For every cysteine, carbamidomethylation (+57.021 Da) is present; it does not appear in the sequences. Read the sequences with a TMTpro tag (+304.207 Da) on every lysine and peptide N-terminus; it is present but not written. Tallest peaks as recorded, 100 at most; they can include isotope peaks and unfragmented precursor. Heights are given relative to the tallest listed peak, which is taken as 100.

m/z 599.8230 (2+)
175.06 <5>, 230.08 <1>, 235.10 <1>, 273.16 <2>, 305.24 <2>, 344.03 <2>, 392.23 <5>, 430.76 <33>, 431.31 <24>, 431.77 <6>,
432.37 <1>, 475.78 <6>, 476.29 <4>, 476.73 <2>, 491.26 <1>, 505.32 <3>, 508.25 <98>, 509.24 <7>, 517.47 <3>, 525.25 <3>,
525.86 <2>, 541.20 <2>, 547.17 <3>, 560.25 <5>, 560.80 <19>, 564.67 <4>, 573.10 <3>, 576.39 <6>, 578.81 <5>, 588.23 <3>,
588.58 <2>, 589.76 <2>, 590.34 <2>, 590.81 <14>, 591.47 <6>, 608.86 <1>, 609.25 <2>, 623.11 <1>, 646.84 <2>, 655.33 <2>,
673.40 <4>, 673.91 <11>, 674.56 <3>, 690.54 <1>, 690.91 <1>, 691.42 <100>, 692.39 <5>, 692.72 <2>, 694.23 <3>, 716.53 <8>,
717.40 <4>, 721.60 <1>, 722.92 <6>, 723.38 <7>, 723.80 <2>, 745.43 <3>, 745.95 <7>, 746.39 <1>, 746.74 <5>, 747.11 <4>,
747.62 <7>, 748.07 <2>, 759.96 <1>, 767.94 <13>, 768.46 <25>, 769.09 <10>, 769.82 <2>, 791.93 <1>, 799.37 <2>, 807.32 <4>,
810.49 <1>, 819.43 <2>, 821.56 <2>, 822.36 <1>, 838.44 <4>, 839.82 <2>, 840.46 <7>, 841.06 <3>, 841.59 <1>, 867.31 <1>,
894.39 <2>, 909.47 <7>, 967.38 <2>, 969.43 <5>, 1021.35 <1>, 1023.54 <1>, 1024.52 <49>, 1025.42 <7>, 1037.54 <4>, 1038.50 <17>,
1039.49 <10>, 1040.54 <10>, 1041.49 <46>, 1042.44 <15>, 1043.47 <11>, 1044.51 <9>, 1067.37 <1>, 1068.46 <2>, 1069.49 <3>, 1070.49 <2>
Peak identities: 175.06 y1+, 508.25 y4+, 694.23 y6+, 807.32 y7+, 392.23 b1+, 505.32 b2+, 576.39 b3+, 691.42 b4+, 838.44 b5+, 909.47 b6+, 1024.52 b7+, 673.40 b4-H2O+, 590.81 precursor-H2O++, 509.24 y4+ iso1, 692.39 b4+ iso1, 1025.42 b7+ iso1
Potential peptides:
* SIADFADR: 99%
Modified residues: only the fixed ones; Error: +0.0 ppm; Bond coverage: 7 of 7; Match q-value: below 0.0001; Source protein: Aromatic ring-opening dioxygenase (KY5_2589c, A0A291Q7Y4); Taxon: Streptomyces formicae; Precursor neutral mass: 1197.631 Da

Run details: The analysed material came from Streptomyces formicae. Experimental condition: material: whole-cell biomass; medium: SFM agar; time: 5 days growth. The protein sample was treated with trypsin for digestion. For these measurements the instrument was Orbitrap Eclipse and fragmentation was done by CID. MS2 resolution: low (0.5 m/z tolerance).